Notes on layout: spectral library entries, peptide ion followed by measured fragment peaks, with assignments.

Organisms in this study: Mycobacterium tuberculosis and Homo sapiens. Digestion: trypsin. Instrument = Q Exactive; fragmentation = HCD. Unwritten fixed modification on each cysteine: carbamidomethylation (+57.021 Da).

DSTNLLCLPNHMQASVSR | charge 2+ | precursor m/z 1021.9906
110.071	4	Imm-H
120.081	5	?
126.674	7	?
129.102	7	?
133.043	4	Imm-C(cam)
153.612	5	?
159.091	6	?
175.119	21	y1
200.140	9	int(NL-CO)
203.067	8	b2
210.765	4	?
216.098	4	int(TN)
228.134	25	int(NL)
268.091	9	?
286.103	16	b3-H2O
300.233	5	?
304.113	6	b3
369.218	4	?
387.204	4	int(LLC)
400.145	10	b4-H2O
418.157	25	b4
448.250	6	y4
459.071	5	?
486.216	8	?
503.242	6	a5
506.664	8	?
506.739	9	y9-NH3 2+
514.207	5	b5-NH3
519.287	9	y5
531.239	35	b5
620.326	5	y11 2+
644.326	6	b6
647.343	7	y6
699.984	4	?
751.630	5	?
757.359	5	?
778.386	10	y7
915.441	7	y8
964.969	5	?
1126.541	100	y10
1189.020	5	?
1239.606	28	y11
1399.671	38	y12
1400.668	61	y12 isotope
1456.410	5	?
1512.720	22	y13
1522.721	8	?
Confidence in the match: 99%